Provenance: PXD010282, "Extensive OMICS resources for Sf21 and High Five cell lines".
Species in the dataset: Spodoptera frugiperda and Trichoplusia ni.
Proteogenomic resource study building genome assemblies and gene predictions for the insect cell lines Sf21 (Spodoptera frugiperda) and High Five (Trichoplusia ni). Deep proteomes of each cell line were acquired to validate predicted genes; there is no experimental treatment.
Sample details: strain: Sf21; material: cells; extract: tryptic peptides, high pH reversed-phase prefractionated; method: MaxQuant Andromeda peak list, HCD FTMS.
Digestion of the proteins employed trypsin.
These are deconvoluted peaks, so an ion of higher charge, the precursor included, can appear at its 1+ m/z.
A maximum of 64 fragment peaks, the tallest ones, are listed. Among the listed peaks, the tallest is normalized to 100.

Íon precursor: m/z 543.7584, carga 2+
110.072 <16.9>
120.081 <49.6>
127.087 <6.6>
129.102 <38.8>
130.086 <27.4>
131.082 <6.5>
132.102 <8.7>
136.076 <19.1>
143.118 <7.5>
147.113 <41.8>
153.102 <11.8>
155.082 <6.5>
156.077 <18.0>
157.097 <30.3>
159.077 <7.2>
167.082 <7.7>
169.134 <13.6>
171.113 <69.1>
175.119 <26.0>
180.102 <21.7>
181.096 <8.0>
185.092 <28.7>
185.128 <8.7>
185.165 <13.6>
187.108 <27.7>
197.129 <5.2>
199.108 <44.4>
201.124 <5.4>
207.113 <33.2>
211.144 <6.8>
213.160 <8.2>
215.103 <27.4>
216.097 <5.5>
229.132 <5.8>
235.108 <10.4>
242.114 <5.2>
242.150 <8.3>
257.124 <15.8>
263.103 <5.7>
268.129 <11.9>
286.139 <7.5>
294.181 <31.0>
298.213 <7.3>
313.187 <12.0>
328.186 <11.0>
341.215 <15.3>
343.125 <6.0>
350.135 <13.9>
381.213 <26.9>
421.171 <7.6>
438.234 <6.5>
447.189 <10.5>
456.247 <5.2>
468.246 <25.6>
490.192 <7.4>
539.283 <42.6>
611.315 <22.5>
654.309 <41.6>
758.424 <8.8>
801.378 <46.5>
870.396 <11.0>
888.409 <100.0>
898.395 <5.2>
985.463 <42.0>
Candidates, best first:
1) TPSFDASSFK [99%]
Molecular formula: C49H71N11O17 | Calculated mass: 1085.5029 Da | Precursor error: -0.6 ppm | Neutral mass: 1085.502 Da | Stretches of unproven order: none
Annotated peaks: y_8 at 888.409 | a_2 at 171.113 | Imm-F at 120.081 | y_7 at 801.378 | b_2 at 199.108 | y_5 at 539.283 | y_9 at 985.463 | y_1 at 147.113 | y_6 at 654.309 | y_1-H2O at 129.102 | internal SF-CO at 207.113 | y_2 at 294.181 | internal PS-CO at 157.097 | internal PS at 185.092 | y_1-NH3 at 130.086 | y_3 at 381.213 | y_4 at 468.246 | internal SFD at 350.135 | b_3-H2O at 268.129 | y_8-H2O at 870.396 | internal PSFD at 447.189 | internal SF at 235.108 | b_2-H2O at 181.096 | internal PS-H2O at 167.082 | internal SFDA at 421.171 | b_3 at 286.139 | internal AS at 159.077 | internal AS-CO at 131.082 | internal FD at 263.103